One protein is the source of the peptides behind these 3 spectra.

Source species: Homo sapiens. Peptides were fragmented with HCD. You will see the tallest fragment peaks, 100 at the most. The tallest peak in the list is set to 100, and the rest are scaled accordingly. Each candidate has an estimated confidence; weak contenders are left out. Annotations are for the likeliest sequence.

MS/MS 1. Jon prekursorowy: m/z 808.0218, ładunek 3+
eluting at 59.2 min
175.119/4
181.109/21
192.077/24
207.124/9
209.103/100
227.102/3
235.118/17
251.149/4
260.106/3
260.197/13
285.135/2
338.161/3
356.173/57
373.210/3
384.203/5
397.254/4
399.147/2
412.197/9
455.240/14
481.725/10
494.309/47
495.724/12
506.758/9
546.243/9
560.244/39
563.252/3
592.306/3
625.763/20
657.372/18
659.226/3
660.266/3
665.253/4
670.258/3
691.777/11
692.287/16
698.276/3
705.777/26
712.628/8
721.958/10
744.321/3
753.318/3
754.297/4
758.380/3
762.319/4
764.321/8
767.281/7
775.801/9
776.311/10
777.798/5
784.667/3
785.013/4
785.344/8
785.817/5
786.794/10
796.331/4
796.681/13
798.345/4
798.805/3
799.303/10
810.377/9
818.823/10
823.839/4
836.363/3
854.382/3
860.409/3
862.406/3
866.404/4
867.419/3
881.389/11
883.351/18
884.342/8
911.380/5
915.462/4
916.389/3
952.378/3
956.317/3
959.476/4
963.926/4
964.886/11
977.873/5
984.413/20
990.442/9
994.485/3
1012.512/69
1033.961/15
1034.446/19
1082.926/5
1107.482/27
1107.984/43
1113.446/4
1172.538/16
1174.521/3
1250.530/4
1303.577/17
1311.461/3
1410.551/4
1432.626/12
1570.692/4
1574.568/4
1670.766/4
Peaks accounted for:
y2 +LK 260.197
y3 +H 397.254
y4 +P 494.309
y5 +Y 657.372
y7 +EE 915.462
y8 +P 1012.512
y8^2 506.758
y9 +C[Carbamidomethyl] 1172.538
y10 +M 1303.577
y11 +E 1432.626
y12^2 +H 785.344
y15^2 +HC[Carbamidomethyl]T 984.413
y16^2 +V 1033.961
y17^2 +F 1107.482
b2 +AH 209.103
b3 +F 356.173
b4 +V 455.240
b5 +H 592.306
b8 +C[Carbamidomethyl]TH 990.442
b8^2 495.724
b9^2 +E 560.244
b10 +M 1250.530
b10^2 625.763
b11 +C[Carbamidomethyl] 1410.551
b11^2 705.777
b12^2 +P 754.297
b13^2 +E 818.823
b14^2 +E 883.351
b15^2 +Y 964.886
y8-H2O 994.485
b3-H2O 338.161
a2 181.109
int(PH-CO) 207.124
int(PE) 227.102
int(PH) 235.118
int(HL) 251.149
int(HF) 285.135
int(HFV) 384.203
int(HC[Carbamidomethyl]T) 399.147
int(PEEYPH) 753.318
y17^2+i 1107.984
Ranking: {"AHFVHC[Carbamidomethyl]THEMC[Carbamidomethyl]PEEYPHLK": 0.99}

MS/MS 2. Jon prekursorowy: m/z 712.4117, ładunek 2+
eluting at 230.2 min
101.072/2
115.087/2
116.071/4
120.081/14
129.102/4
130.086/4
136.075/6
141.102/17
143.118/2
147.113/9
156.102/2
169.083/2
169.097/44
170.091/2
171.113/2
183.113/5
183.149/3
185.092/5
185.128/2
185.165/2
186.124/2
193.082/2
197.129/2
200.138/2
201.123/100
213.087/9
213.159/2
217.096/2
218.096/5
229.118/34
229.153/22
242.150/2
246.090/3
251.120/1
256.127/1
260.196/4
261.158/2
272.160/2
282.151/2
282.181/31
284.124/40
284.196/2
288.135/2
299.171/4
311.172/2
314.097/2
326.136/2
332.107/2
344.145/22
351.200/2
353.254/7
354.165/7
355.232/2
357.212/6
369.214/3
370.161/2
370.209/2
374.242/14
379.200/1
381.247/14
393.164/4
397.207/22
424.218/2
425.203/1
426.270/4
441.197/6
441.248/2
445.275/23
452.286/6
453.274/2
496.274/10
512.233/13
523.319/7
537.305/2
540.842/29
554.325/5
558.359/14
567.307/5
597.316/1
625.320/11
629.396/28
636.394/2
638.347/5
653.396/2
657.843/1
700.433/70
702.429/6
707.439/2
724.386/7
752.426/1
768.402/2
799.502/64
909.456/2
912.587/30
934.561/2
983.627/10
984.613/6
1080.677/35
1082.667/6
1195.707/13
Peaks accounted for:
y1 +K 147.113
y2 +L 260.196
y3 +N 374.242
y4 +A 445.275
y5 +I 558.359
y6 +A 629.396
y7 +A 700.433
y8 +V 799.502
y9 +L 912.587
y10 +A 983.627
y11 +P 1080.677
y11^2 540.842
y12 +D 1195.707
b2 +DI 229.118
b3 +D 344.145
b4 +P 441.197
b5 +A 512.233
b6 +L 625.320
b7 +V 724.386
y1-H2O 129.102
y1-NH3 130.086
y3-NH3 357.212
b3-H2O 326.136
a2 201.123
int(PA-CO) 141.102
int(VA-CO) 143.118
int(PA) 169.097
int(VA) 171.113
int(DP-CO) 185.092
int(AL) 185.128
int(LV-CO) 185.165
int(DP) 213.087
int(LV) 213.159
int(VAA) 242.150
int(PAL) 282.181
int(DPA) 284.124
int(ALV) 284.196
int(IAN) 299.171
int(ALVA) 355.232
int(AIAN) 370.209
int(PALV) 381.247
int(IDPA) 397.207
int(PALVA) 452.286
Ranking: {"DIDPALVAAIANLK": 0.99}

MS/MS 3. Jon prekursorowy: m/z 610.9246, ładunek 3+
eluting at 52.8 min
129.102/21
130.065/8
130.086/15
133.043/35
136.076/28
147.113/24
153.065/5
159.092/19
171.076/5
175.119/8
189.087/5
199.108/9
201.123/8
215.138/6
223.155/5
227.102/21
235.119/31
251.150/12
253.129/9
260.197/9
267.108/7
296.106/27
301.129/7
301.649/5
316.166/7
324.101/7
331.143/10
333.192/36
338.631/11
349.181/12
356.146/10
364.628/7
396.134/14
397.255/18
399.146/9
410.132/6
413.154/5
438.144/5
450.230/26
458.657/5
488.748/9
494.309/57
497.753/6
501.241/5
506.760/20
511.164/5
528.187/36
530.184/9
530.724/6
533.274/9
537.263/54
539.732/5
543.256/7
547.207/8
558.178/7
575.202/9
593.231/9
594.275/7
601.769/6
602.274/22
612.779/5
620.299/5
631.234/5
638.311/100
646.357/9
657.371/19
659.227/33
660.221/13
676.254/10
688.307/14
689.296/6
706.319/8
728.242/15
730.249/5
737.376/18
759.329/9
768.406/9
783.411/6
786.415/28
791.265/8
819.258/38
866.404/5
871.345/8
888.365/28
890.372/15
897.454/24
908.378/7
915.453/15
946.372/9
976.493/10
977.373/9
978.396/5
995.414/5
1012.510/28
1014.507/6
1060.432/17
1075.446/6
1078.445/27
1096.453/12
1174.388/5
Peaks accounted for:
y1 +K 147.113
y2 +L 260.197
y3 +H 397.255
y4 +P 494.309
y5 +Y 657.371
y6 +E 786.415
y7 +E 915.453
y8 +P 1012.510
y8^2 506.760
b3 +C[Carbamidomethyl]TH 399.146
b4 +E 528.187
b5 +M 659.227
b6 +C[Carbamidomethyl] 819.258
b6^2 410.132
b7^2 +P 458.657
b9 +EE 1174.388
y1-H2O 129.102
y1-NH3 130.086
y6-H2O 768.406
y7-H2O 897.454
y8-H2O^2 497.753
a1 133.043
a5 631.234
a6 791.265
int(PEE) 356.146
int(HEMC[Carbamidomethyl]) 558.178
Y immonium 136.076
Ranking: {"C[Carbamidomethyl]THEMC[Carbamidomethyl]PEEYPHLK": 0.99}

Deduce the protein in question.
Nck-associated protein 1-like (NCKAP1L, P55160).

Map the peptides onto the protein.
AHFVHCTHEMCPEEYPHLK (573-591), CTHEMCPEEYPHLK (578-591), DIDPALVAAIANLK (971-984).

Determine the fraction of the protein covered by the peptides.
3% coverage, from 33 of 1127 residues.